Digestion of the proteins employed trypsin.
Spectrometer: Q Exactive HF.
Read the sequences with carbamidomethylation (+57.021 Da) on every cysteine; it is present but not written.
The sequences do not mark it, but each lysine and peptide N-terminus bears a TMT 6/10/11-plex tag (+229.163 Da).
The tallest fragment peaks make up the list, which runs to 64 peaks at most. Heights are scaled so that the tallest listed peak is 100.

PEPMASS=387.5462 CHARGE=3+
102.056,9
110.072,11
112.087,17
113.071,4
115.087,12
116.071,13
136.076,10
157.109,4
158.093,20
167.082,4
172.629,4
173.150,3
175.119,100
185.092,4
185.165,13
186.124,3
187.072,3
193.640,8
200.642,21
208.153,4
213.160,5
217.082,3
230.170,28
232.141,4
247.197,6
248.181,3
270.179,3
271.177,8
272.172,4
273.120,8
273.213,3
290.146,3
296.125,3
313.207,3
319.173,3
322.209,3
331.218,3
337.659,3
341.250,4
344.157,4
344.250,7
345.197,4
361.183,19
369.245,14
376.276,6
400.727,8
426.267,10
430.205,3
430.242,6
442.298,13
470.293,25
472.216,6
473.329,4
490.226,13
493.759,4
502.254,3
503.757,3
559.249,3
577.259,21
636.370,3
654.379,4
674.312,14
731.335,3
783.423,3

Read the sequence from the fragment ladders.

For the precursor at m/z 387.5462 in charge state 3+, the neutral mass is 1159.617 Da.

y ions in order from the C-terminus, measured from water plus a proton (19.018):
y1 175.119: +156.101 = R
y2 290.146: +115.027 = D
y3 361.183: +71.037 = A
y4 490.226: +129.043 = E
y5 577.259: +87.033 = S
y6 674.312: +97.053 = P
Between the last y ion and the whole peptide (MH+): 486.31 = possibly R + T, after taking off the terminal +229.16

Result: [486.31]PSEADR, incomplete where a mass is shown.

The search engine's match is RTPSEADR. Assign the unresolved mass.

486.31: (tmt)-RT, 486.312 by calculation
The whole peptide comes to 1159.615 Da, against 1159.617 measured.

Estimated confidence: almost certain, 99%
Fragment annotation:
- 175.119: y1
- 290.146: y2
- 361.183: y3
- 490.226: y4
- 577.259: y5
- 674.312: y6
- 337.659: y6++
- 193.640: b1++
- 400.727: b5++
- 493.759: b7++
- 157.109: y1-H2O
- 158.093: y1-NH3
- 273.120: y2-NH3
- 344.157: y3-NH3
- 472.216: y4-H2O
- 559.249: y5-H2O
- 470.293: b2-NH3
- 654.379: b4-NH3
- 783.423: b5-NH3
- 167.082: internal PS-H2O
- 185.092: internal PS
- 187.072: internal AD
- 217.082: internal SE
- 102.056: E immonium
- 112.087: R-NH3 immonium
- 230.170: tag ion